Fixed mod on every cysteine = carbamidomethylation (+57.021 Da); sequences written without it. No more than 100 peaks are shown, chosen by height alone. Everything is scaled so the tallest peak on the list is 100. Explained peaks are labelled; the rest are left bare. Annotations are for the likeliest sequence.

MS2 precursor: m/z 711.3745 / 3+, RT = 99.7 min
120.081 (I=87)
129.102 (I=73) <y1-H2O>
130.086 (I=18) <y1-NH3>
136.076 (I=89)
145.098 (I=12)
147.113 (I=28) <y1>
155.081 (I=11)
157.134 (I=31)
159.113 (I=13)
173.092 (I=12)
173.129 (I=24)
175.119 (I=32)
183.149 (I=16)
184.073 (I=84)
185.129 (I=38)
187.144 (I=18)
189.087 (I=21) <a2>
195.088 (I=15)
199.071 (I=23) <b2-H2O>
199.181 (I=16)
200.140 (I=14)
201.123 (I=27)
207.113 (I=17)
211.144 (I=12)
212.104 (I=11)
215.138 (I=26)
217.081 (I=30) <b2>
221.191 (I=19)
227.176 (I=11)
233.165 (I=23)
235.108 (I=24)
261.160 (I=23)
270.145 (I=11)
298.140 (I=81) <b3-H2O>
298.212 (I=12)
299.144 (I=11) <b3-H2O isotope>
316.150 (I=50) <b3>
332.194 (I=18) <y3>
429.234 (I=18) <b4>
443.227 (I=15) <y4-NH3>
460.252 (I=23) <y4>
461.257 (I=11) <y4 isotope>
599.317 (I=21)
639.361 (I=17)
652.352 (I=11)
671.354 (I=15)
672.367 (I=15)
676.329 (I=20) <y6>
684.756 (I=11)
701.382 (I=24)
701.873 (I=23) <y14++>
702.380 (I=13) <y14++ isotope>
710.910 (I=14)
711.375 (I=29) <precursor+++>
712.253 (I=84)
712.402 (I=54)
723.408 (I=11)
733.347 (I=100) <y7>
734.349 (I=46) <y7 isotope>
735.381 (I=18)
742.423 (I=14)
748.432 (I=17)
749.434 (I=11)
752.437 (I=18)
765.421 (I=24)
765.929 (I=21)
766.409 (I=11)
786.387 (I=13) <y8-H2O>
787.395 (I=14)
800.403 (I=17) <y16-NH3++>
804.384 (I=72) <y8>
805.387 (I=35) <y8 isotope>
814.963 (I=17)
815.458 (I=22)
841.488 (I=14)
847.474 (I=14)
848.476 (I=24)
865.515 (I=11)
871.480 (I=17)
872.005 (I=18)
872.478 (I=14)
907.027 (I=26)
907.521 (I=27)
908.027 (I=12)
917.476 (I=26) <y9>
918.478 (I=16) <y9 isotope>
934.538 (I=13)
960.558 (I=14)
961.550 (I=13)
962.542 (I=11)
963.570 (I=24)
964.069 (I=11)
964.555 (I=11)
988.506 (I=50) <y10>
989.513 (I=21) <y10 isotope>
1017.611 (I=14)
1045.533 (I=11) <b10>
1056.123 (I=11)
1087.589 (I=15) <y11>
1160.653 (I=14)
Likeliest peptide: DTVLSTLSDLVALAGTDQGQK (confidence 99%)
Molecular formula: C90H154N24O35 | Calculated monoisotopic mass: 2131.1008 Da | Mass error: +0.4 ppm | Share of listed intensity explained: 38% | Cleavages seen: 13 of 20 | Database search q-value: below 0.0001 | Protein: Apolipoprotein Ba (apoba, A0A8C4DSJ0) | Precursor neutral mass: 2131.102 Da | Residues the ladder does not order: D1-T2, S5-L7, S8-L10, T16-D17, G19-Q20

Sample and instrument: Sample: Dicentrarchus labrax. Recorded for this sample: material: blood serum. For digestion, trypsin was used. These spectra were measured on Orbitrap Exploris 480.